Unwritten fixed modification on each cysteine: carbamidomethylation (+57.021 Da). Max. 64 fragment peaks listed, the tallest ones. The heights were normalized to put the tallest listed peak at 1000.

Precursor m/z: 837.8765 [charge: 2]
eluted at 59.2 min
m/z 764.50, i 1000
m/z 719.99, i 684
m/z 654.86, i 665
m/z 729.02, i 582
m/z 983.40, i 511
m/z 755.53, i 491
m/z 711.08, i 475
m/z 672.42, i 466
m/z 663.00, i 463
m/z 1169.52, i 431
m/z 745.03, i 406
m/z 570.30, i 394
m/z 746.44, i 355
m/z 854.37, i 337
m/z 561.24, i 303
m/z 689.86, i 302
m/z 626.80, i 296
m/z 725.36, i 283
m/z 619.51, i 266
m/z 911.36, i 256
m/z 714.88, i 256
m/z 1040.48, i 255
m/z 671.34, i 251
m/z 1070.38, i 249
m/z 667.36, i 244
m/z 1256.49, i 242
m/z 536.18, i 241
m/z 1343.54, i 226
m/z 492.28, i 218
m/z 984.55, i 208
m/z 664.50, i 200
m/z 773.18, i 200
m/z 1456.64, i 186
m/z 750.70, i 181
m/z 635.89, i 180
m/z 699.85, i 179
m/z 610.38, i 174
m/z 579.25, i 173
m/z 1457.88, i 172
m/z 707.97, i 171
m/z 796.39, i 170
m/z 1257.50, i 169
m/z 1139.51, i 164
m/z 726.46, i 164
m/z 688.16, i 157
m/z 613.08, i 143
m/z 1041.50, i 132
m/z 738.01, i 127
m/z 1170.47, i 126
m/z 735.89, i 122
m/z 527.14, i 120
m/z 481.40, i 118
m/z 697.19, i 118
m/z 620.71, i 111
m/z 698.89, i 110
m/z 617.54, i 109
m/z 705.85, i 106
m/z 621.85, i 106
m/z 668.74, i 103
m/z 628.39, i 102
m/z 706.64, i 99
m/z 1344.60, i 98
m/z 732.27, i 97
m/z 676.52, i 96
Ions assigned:
| m/z | ion |
|---|---|
| 764.50 | y_7 or b_14++ |
| 729.02 | b_13++ |
| 672.42 | b_12++ |
| 1169.52 | b_10 |
| 745.03 | y_13++ |
| 911.36 | b_8 |
| 1040.48 | b_9 |
| 667.36 | b_6 |
| 1256.49 | b_11 |
| 1343.54 | b_12 |
| 1456.64 | b_13 |
| 796.39 | b_7 |
| 1257.50 | b_11 isotope |
| 1041.50 | b_9 isotope |
| 1170.47 | b_10 isotope |
| 1344.60 | b_12 isotope |
Best candidate: GEPINREDEESSLAE (99%)
PTMs: none | Elemental formula: C67H107N19O31 | Theoretical neutral mass: 1673.7380 Da | Mass error: +0.2 ppm | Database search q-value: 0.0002

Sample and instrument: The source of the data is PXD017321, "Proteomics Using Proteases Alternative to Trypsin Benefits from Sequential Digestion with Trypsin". Source species: Schizosaccharomyces pombe OY26. Sample details: strain: oy26; material: whole cell lysate; extract: in-gel digest with GluC. Proteins were subjected to digestion with Glu-C. Note that the data were acquired on LTQ Orbitrap Elite with CID fragmentation. Fragments were measured at unit resolution, so match them within 0.5 m/z.